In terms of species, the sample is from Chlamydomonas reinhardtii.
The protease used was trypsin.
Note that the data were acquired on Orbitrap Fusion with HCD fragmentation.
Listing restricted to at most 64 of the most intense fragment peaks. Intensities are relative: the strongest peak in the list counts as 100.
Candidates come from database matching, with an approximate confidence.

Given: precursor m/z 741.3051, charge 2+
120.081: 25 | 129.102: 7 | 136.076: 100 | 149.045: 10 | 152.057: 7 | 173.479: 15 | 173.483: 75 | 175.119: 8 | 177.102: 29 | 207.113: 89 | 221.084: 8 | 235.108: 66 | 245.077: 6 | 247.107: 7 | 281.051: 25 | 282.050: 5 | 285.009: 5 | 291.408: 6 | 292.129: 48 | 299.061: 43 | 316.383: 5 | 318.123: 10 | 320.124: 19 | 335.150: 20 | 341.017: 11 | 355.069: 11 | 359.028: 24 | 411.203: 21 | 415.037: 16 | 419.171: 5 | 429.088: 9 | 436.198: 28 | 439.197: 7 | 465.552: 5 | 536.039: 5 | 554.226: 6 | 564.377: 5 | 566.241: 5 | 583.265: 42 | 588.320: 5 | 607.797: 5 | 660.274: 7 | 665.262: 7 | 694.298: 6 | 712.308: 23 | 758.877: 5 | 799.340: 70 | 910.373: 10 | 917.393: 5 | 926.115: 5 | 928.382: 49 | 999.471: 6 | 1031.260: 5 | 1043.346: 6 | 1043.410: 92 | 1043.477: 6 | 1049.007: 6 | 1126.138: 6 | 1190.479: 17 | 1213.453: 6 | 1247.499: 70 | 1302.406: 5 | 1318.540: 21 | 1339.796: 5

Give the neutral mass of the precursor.
First m/z − 1.00728, then × 2: 1480.596 Da.

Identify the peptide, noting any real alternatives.
YAGFDESEFTC(+57.02)R (confidence 0.99)

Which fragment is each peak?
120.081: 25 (imm(F)) | 129.102: 7 (n/a) | 136.076: 100 (imm(Y)) | 149.045: 10 (n/a) | 152.057: 7 (n/a) | 173.479: 15 (n/a) | 173.483: 75 (n/a) | 175.119: 8 (y1) | 177.102: 29 (n/a) | 207.113: 89 (a2) | 221.084: 8 (n/a) | 235.108: 66 (b2) | 245.077: 6 (int(DE)) | 247.107: 7 (n/a) | 281.051: 25 (n/a) | 282.050: 5 (n/a) | 285.009: 5 (n/a) | 291.408: 6 (n/a) | 292.129: 48 (b3) | 299.061: 43 (n/a) | 316.383: 5 (n/a) | 318.123: 10 (y2-NH3) | 320.124: 19 (int(GFD)) | 335.150: 20 (y2) | 341.017: 11 (n/a) | 355.069: 11 (n/a) | 359.028: 24 (n/a) | 411.203: 21 (a4) | 415.037: 16 (n/a) | 419.171: 5 (y3-NH3) | 429.088: 9 (n/a) | 436.198: 28 (y3) | 439.197: 7 (b4) | 465.552: 5 (n/a) | 536.039: 5 (n/a) | 554.226: 6 (b5) | 564.377: 5 (n/a) | 566.241: 5 (y4-NH3) | 583.265: 42 (y4) | 588.320: 5 (n/a) | 607.797: 5 (n/a) | 660.274: 7 (n/a) | 665.262: 7 (b6-H2O) | 694.298: 6 (y5-H2O) | 712.308: 23 (y5) | 758.877: 5 (n/a) | 799.340: 70 (y6) | 910.373: 10 (y7-H2O) | 917.393: 5 (n/a) | 926.115: 5 (n/a) | 928.382: 49 (y7) | 999.471: 6 (n/a) | 1031.260: 5 (n/a) | 1043.346: 6 (n/a) | 1043.410: 92 (y8) | 1043.477: 6 (n/a) | 1049.007: 6 (n/a) | 1126.138: 6 (n/a) | 1190.479: 17 (y9) | 1213.453: 6 (n/a) | 1247.499: 70 (y10) | 1302.406: 5 (n/a) | 1318.540: 21 (y11) | 1339.796: 5 (n/a)

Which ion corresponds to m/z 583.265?
The signal at m/z 583.265 corresponds to y4, namely the last 4 residues (FTCR), charge 1+.

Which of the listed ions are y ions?
y1, y2, y3, y4, y5, y6, y7, y8, y9, y10 and y11.